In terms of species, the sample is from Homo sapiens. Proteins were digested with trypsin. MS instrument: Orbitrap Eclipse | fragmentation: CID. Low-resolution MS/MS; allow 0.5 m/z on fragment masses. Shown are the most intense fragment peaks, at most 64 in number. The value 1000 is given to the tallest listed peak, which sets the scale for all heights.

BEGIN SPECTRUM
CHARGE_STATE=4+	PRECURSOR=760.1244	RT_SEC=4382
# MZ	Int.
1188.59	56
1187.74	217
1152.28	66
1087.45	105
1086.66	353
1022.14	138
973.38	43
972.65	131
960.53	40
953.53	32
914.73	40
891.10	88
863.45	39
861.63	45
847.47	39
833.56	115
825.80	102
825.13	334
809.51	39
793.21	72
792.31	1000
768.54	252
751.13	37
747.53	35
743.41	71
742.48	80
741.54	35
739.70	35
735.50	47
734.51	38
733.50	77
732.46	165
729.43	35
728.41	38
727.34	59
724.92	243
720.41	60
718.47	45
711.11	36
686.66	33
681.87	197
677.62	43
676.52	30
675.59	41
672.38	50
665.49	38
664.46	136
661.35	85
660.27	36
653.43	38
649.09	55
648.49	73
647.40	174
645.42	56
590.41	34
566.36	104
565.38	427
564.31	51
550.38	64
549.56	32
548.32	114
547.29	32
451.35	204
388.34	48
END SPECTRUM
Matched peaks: 451.35 is y1 +K(tmtpro) | 565.38 is y2 +N | 664.46 is y3 +V | 735.50 is y4 +A | 861.63 is b5 | 833.56 is b12++ | 891.10 is b13++ +D | 972.65 is b14++ +Y | 1022.14 is b15++ +V | 1086.66 is b16++ +E | 1152.28 is b17++ +M | 1187.74 is b18++ +A | 647.40 is y3-NH3 | 566.36 is y2 isotope | 648.49 is y3-NH3 isotope | 665.49 is y3 isotope
Best hit: (tmtpro)-LRGDDEEGEC(cam)SIDYVEMAVNK(tmtpro)
Est. probability: 99%
Close rivals: none close
PTMs: a TMTpro tag on the N-terminus, carbamidomethylation on C10 and a TMTpro tag on K21 | Molecular formula: C115[13C]14H207N29[15N]4O46S2 | Mass error: +0.6 ppm | Matched intensity: 35% | Bonds covered: 10 of 20 | Source protein: Cytosolic 10-formyltetrahydrofolate dehydrogenase (ALDH1L1, O75891) | Position in protein: 395-415 | Measured neutral mass: 3036.468 Da